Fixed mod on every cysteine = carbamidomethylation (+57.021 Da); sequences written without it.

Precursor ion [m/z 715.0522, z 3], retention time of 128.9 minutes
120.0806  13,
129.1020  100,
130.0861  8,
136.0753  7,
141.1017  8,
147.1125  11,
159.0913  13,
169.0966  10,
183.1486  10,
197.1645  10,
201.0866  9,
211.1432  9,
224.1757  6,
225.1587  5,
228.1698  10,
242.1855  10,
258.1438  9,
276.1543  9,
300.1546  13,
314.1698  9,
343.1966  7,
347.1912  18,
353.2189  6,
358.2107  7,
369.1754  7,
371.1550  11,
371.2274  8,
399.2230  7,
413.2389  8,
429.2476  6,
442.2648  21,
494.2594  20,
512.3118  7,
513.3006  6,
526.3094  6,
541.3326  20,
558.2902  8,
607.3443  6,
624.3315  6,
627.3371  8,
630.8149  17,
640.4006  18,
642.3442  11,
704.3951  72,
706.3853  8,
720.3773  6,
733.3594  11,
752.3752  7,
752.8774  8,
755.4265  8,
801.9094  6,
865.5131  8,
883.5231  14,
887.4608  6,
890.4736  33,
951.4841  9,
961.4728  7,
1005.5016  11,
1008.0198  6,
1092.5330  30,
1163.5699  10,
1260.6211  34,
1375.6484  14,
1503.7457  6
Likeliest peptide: KLEAVVKDPASDWPLFAEK
Assignment confidence: 99%
Close rivals: none close
Mods: none | Molecular formula: C100H155N23O29 | Precursor mass error: -0.6 ppm | Share of listed intensity explained: 89% | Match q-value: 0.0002 | Order not shown by the fragments: none
Peak labels: y1-H2O = 129.1020 | y6 = 704.3951 | y11 = 1260.6211 | y7 = 890.4736 | y9 = 1092.5330 | b4 = 442.2648 | y4 = 494.2594 | b5 = 541.3326 | b6 = 640.4006 | y3 = 347.1912 | y11 2+ = 630.8149 | b8 = 883.5231 | y12 = 1375.6484 | immonium F = 120.0806 | immonium W = 159.0913 | int. EAV = 300.1546 | y8 = 1005.5016 | int. DPAS = 371.1550 | y1 = 147.1125 | b2 = 242.1855 | int. PA = 169.0966 | int. VK = 228.1698 | y10 = 1163.5699 | int. PL-CO = 183.1486 | y2-H2O = 258.1438 | y17 2+ = 951.4841 | int. PL = 211.1432 | int. LEA = 314.1698 | int. EA = 201.0866 | y2 = 276.1543 | b3 = 371.2274 | b8-H2O = 865.5131 | b12 2+ = 627.3371 | int. PA-CO = 141.1017 | y13 2+ isotope = 752.8774 | int. LEAV = 413.2389 | y1-NH3 = 130.0861 | int. PLFAE = 558.2902 | y13 2+ = 752.3752 | int. EAVV = 399.2230 | int. VKD = 343.1966 | int. PLF = 358.2107 | y13 = 1503.7457 | y18 2+ = 1008.0198 | y5 = 607.3443 | b3-H2O = 353.2189 | b13 2+ = 720.3773 | int. PLFA = 429.2476 | y14 2+ = 801.9094 | b10 2+ = 526.3094 | b2-H2O = 224.1757 | b2-NH3 = 225.1587

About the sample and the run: Conditions of this sample: organism: microbial mat metagenome (Epsilon- and Gammaproteobacteria); material: filamentous microbial biofilm; setting: shallow-water marine gas vent, about 3 m depth; extract: total protein, Laemmli buffer and urea, in-gel trypsin digest; method: label-free nanoLC-MS/MS, C18, Q Exactive HF, data-dependent acquisition. Proteins were digested with trypsin.